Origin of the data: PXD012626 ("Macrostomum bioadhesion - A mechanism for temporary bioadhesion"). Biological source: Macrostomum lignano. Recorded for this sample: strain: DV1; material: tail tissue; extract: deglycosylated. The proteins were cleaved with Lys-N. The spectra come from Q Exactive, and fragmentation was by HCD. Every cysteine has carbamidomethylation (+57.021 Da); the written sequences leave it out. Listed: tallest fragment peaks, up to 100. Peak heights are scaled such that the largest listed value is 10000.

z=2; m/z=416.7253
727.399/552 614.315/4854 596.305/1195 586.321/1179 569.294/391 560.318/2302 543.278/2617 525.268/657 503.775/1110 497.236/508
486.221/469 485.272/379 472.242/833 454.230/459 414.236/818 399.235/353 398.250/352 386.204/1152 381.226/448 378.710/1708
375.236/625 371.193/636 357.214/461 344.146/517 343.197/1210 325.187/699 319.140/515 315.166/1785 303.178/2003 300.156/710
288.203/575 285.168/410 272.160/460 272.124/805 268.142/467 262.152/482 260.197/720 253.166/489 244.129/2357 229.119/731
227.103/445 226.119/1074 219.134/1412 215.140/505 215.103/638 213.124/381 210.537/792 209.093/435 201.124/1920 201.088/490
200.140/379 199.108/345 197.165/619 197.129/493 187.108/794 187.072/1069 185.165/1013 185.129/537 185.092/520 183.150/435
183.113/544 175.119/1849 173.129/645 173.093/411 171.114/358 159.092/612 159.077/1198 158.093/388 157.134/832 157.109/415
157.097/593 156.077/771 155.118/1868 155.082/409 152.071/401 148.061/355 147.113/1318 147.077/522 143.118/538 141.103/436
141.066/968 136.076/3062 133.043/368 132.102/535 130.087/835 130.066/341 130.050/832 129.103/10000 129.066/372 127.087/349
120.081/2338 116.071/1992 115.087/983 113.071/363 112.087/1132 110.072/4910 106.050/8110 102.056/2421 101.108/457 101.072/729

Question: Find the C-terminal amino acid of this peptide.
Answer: The residue is serine (S).

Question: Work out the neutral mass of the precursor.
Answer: Neutral mass: 831.436 Da; formula: (m/z − 1.00728) × 2.

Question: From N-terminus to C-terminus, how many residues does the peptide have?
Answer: 8 residues long.

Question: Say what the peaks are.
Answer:
  101.108 a1
  102.056 imm E
  106.050 y1
  201.124 y2-H2O
  219.134 y2
  226.119 b2-H2O
  227.103 b2-NH3
  244.129 b2
  272.124 int. EAA
  272.160 y3-H2O
  300.156 int. VEA
  325.187 b3-H2O
  343.197 b3
  344.146 int. DVE
  371.193 int. VEAA
  454.230 b4-H2O
  472.242 b4
  525.268 b5-H2O
  543.278 b5
  586.321 a6
  596.305 b6-H2O
  614.315 b6
  727.399 b7

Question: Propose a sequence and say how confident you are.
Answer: KDVEAALS, probability 0.99

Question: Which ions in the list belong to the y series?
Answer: y1 and y2.

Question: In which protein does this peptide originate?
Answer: Delta-1-pyrroline-5-carboxylate dehydrogenase, mitochondrial (A0A1I8ITK9), residues 56 to 63 (shared; other genes: 2).